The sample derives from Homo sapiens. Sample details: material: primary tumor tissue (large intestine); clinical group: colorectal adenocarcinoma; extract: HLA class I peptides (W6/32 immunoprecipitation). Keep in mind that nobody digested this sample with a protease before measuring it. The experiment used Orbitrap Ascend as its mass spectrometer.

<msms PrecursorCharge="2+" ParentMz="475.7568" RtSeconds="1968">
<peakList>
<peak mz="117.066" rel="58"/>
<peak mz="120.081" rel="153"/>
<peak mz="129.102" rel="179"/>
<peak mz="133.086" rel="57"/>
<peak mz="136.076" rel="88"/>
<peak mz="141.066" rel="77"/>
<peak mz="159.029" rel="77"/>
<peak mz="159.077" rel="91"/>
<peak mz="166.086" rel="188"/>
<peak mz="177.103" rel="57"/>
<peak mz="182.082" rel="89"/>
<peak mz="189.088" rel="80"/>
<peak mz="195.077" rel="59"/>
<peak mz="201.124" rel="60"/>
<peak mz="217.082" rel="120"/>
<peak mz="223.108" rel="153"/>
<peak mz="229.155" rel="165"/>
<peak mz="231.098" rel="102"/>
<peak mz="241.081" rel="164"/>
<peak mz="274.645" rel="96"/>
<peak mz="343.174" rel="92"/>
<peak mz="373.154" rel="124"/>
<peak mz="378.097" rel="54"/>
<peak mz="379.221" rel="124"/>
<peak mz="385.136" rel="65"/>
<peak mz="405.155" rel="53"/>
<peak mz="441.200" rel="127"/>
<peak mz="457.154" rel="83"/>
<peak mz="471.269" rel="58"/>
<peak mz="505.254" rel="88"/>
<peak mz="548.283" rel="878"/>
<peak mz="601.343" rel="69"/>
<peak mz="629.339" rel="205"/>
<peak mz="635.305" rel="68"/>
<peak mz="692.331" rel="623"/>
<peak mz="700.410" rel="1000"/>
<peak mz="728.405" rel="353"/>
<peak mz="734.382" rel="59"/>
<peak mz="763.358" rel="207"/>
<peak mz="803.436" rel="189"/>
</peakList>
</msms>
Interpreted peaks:
120.081: immonium F
166.086: y1
223.108: y2
343.174: b3
471.269: b4
601.343: a6
629.339: b6
700.410: a7
728.405: b7
Call: RADKSAVGF
Estimated confidence: near certain
PTMs: none; Calculated monoisotopic mass: 949.4981 Da; Mass error: +1.0 ppm; Explained intensity: 34%; Bond coverage: 5 of 8; Source protein: Hematopoietic lineage cell-specific protein (HCLS1, P14317); Residues: 130-138; Species: Homo sapiens; Residues the ladder does not order: R1-D3, S5-A6